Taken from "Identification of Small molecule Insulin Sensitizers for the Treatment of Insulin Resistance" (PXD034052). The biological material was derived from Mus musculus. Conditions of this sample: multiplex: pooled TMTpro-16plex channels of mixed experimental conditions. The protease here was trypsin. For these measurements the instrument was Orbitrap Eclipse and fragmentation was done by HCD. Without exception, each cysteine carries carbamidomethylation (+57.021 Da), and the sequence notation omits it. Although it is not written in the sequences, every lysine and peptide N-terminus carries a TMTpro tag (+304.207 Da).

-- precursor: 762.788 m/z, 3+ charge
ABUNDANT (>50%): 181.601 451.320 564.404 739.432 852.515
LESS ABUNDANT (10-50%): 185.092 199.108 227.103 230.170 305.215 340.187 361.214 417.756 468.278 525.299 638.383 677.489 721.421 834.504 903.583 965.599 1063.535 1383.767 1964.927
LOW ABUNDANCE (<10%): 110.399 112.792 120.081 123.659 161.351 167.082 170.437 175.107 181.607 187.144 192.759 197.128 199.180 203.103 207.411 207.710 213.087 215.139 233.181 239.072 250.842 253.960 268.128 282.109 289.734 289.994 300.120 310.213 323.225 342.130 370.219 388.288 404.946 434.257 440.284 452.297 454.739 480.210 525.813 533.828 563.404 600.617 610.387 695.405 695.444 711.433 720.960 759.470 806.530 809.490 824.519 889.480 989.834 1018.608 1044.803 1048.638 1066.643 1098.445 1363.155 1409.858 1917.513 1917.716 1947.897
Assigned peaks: 175.107 [internal-TT-CO], 185.092 [internal-DP-CO], 187.144 [internal-LT-CO], 197.128 [internal-LT-H2O], 199.108 [internal-PE-CO], 203.103 [internal-TT], 213.087 [internal-DP], 215.139 [internal-LT], 227.103 [internal-PE], 305.215 [intact tag], 340.187 [internal-PEL], 342.130 [internal-DPE], 440.284 [a1], 451.320 [y1], 452.297 [y5++], 468.278 [b1], 525.299 [b2], 564.404 [y2], 610.387 [a3], 638.383 [b3], 677.489 [y3], 711.433 [a4], 721.421 [b4-H2O], 739.432 [b4], 806.530 [y4], 824.519 [a5], 834.504 [b5-H2O], 852.515 [b5], 903.583 [y5], 965.599 [b6], 1018.608 [y6], 1048.638 [b7-H2O], 1066.643 [b7], 1383.767 [b10]
Top hit: YGLTLLTTTDPELIK
Conf.: high
Mods: only the fixed ones | Elemental formula: C93[13C]14H178N18[15N]4O31 | Calculated monoisotopic mass: 2285.3379 Da | Backbone bonds with an ion: 13 of 14 | Species: Mus musculus | Neutral mass: 2285.342 Da